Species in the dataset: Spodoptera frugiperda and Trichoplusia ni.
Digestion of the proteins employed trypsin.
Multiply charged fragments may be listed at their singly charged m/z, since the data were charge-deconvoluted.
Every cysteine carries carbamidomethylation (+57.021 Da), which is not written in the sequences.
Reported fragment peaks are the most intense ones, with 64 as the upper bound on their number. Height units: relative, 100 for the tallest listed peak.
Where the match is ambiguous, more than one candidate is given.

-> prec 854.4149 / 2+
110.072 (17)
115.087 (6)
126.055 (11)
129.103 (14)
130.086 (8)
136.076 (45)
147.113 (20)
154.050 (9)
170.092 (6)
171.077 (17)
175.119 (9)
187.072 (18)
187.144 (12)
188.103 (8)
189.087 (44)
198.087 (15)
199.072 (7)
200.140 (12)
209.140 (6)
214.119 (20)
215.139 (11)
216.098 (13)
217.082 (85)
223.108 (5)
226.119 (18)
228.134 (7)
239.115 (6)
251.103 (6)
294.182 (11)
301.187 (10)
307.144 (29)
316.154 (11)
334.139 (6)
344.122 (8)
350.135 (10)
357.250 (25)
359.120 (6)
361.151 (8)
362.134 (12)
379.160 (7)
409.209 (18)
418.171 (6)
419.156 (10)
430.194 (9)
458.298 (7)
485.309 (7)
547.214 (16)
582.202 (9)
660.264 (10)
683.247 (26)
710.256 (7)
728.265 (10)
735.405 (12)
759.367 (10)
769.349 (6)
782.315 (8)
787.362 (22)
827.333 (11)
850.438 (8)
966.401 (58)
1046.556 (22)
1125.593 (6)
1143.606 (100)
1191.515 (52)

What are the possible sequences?
QSYGEPPVDSYGAPLK (secure)

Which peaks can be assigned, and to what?
129.103 is y1-H2O, 130.086 is y1-NH3, 136.076 is imm Y, 147.113 is y1, 188.103 is a2, 198.087 is b2-H2O, 199.072 is b2-NH3, 216.098 is b2, 226.119 is int GAP, 294.182 is int PPV, 350.135 is int YGE, 357.250 is y3, 361.151 is b3-H2O, 362.134 is b3-NH3, 379.160 is b3, 409.209 is int PPVD, 418.171 is b4-H2O, 419.156 is b4-NH3, 485.309 is y5, 547.214 is b5-H2O, 735.405 is y7, 850.438 is y8, 1046.556 is y10, 1125.593 is y11-H2O, 1143.606 is y11

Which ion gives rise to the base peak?
m/z 1143.606 is due to y11, that is, the last 11 residues (PPVDSYGAPLK), charge 1+.

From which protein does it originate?
SFRICE_008663 (SFRICE_008663, A0A2H1VCU9, Spodoptera frugiperda), residues 208 to 223 (other genes whose proteins hold it: 2).

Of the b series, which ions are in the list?
b2 and b3.